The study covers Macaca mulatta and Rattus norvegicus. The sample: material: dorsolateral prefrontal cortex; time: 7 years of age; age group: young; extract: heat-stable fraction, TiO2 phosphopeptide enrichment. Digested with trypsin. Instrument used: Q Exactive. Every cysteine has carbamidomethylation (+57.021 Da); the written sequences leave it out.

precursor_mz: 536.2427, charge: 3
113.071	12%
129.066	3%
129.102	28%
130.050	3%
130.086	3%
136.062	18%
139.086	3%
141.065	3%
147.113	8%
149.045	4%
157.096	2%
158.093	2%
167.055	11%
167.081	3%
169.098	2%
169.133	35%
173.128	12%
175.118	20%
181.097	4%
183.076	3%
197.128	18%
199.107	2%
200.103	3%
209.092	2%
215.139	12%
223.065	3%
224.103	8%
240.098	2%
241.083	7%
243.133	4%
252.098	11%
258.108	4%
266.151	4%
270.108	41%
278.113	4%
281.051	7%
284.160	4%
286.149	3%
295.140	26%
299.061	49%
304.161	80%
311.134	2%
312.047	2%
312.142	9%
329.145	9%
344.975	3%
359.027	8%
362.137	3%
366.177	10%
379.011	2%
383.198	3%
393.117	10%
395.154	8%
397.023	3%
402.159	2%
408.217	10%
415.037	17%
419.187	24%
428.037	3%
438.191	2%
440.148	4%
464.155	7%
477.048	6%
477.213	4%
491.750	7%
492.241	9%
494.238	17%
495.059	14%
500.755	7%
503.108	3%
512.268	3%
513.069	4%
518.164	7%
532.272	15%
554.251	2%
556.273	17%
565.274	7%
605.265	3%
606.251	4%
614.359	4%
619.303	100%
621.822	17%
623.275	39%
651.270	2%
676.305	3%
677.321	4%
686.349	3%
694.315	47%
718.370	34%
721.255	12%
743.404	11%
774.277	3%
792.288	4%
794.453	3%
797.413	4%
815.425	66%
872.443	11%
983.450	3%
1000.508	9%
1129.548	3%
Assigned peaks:
- 175.118: y1
- 304.161: y2
- 419.187: y3
- 532.272: y4
- 619.303: y5
- 718.370: y6
- 815.425: y7
- 408.217: y7^2+
- 393.117: b3
- 464.155: b4
- 721.255: b6
- 792.288: b7
- 158.093: y1-NH3
- 286.149: y2-H2O
- 402.159: y3-NH3
- 797.413: y7-H2O
- 167.081: b2-H3PO4
- 295.140: b3-H3PO4
- 366.177: b4-H3PO4
- 494.238: b5-H3PO4
- 623.275: b6-H3PO4
- 694.315: b7-H3PO4
- 774.277: b7-H2O
- 169.098: internal AP
- 169.133: internal PV-CO
- 197.128: internal PV
- 200.103: internal QA
- 240.098: internal QE-H2O
- 258.108: internal QE
- 266.151: internal PVS-H2O
- 284.160: internal PVS
- 311.134: internal AQE-H2O
- 329.145: internal AQE
- 512.268: internal PVSID
Leading candidate: S[Phospho]PQAQEAPVSIDER
Assignment confidence: 99%
PTMs: phosphorylation on S1
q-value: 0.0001
Order taken from the database: S1-Q3, Q5-E6